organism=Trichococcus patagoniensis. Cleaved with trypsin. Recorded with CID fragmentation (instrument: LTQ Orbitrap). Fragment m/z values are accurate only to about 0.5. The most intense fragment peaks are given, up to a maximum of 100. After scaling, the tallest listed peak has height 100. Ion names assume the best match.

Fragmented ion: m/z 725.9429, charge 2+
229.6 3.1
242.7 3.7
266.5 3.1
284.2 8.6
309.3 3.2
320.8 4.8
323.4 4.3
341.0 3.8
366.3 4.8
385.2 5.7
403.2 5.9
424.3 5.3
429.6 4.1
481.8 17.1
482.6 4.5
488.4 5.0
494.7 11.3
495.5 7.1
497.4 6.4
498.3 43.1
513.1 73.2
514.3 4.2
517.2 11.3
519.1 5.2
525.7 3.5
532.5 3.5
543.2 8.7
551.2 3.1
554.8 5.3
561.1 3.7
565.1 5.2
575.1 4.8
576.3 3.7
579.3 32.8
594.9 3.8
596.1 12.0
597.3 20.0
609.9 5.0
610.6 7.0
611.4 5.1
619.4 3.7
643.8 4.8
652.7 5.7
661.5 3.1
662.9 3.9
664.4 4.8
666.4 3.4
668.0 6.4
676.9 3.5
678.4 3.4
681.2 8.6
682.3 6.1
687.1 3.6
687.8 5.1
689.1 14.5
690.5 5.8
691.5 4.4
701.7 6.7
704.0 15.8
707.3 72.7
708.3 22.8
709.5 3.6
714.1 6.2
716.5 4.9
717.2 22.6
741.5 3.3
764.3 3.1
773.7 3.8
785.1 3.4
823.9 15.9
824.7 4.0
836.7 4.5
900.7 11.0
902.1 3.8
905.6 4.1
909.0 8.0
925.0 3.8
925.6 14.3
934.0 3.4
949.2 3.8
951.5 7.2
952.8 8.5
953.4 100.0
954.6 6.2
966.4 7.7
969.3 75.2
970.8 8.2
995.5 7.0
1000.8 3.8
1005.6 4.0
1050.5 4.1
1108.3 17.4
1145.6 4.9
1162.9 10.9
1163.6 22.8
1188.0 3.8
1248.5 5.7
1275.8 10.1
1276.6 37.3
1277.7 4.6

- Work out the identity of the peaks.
  y4 at 498.3, b5 at 579.3, b6 at 666.4, parent-H2O++ at 717.2, b9 at 953.4, y9 at 969.3, b10 at 1050.5, b11-H2O at 1145.6, b11 at 1163.6, b12 at 1276.6, b12 M+1 at 1277.7

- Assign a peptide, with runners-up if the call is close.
  ILVRPSGTEPLLR
Confidence in the match: 99%